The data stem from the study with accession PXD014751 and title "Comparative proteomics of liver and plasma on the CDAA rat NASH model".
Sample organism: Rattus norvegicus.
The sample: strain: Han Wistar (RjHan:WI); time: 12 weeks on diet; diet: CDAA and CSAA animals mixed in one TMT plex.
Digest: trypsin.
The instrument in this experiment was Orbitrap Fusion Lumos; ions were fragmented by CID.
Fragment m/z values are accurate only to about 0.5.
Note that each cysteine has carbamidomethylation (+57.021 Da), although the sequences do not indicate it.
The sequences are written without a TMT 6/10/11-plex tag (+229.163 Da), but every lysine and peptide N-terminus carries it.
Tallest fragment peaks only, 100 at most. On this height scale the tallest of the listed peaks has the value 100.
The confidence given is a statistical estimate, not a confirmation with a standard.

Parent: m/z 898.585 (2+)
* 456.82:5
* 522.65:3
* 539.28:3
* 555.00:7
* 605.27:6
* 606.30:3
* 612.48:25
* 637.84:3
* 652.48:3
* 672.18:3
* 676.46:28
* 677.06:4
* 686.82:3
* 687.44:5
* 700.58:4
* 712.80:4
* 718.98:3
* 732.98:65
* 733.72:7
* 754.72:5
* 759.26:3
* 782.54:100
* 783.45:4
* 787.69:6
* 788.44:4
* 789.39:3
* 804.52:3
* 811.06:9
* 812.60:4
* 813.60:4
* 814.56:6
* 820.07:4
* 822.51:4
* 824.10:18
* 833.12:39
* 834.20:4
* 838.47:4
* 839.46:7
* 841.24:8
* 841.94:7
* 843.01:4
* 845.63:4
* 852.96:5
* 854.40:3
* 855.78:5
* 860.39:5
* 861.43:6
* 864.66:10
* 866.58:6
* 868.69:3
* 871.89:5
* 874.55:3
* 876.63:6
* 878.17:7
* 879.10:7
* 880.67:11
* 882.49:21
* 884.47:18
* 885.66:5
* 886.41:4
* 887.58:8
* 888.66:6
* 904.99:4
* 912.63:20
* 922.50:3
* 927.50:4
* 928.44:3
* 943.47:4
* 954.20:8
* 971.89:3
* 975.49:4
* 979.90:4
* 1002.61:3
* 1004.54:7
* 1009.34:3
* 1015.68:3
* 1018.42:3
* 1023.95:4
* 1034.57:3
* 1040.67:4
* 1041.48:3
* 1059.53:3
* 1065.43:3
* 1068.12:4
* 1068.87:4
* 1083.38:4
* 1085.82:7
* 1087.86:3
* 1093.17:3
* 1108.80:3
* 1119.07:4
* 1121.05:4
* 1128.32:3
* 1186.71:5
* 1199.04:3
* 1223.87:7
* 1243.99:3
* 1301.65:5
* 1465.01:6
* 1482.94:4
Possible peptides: {"IKLVPVDQIVTL": "confident"}
Modifications: only the fixed ones | Elemental formula: C79[13C]8H152N16[15N]2O21 | Calculated mass: 1795.1589 Da | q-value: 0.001 | Source protein: Triokinase/FMN cyclase (Tkfc, Q4KLZ6) | Location: 229-240 | Protein's organism: Rattus norvegicus | Observed mass: 1795.155 Da | Stretches of unproven order: I1-K2, P5-V6
Identified fragments: 884.47 [y8], 700.58 [b2], 813.60 [b3], 912.63 [b4], 1108.80 [b6], 1223.87 [b7], 612.48 [b7(2+)], 676.46 [b8(2+)], 1465.01 [b9], 732.98 [b9(2+)], 782.54 [b10(2+)], 833.12 [b11(2+)], 866.58 [y8-H2O], 824.10 [b11-H2O(2+)], 885.66 [y8 M+1]